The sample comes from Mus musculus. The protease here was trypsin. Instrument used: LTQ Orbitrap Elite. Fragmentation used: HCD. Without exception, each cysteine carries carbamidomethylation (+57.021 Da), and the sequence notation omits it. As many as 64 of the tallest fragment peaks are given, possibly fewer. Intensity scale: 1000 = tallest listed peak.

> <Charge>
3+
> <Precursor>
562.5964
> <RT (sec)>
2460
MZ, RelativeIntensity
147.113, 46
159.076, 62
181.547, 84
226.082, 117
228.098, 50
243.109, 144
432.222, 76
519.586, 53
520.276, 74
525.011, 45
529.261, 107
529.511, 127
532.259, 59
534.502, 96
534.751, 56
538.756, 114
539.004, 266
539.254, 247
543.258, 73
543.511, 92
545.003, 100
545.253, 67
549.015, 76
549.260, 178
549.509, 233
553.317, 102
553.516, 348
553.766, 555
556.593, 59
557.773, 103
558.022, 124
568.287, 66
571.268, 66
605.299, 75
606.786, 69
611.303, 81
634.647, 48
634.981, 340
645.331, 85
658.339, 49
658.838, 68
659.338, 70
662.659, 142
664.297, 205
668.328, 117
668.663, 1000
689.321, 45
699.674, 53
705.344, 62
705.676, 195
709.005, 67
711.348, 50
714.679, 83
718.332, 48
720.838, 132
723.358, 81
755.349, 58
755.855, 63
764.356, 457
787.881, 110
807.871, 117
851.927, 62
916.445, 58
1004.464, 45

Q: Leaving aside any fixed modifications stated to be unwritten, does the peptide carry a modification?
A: No modification to report.

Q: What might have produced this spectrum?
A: ASSLDAHEETGGVEQR (0.99)

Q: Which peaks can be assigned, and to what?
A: 159.076 -> b2, 228.098 -> b3-H2O, 432.222 -> y3, 545.253 -> b6, 556.593 -> prec-H2O^3, 571.268 -> y10^2, 606.786 -> y11^2, 645.331 -> y6, 664.297 -> y12^2, 720.838 -> y13^2, 755.349 -> y14-H2O^2, 755.855 -> y14-H2O^2 isotope, 764.356 -> y14^2, 807.871 -> y15^2, 1004.464 -> y9

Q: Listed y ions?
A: y3, y6, y9, y10, y11, y12, y13, y14 and y15.

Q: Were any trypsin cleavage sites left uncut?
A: None present.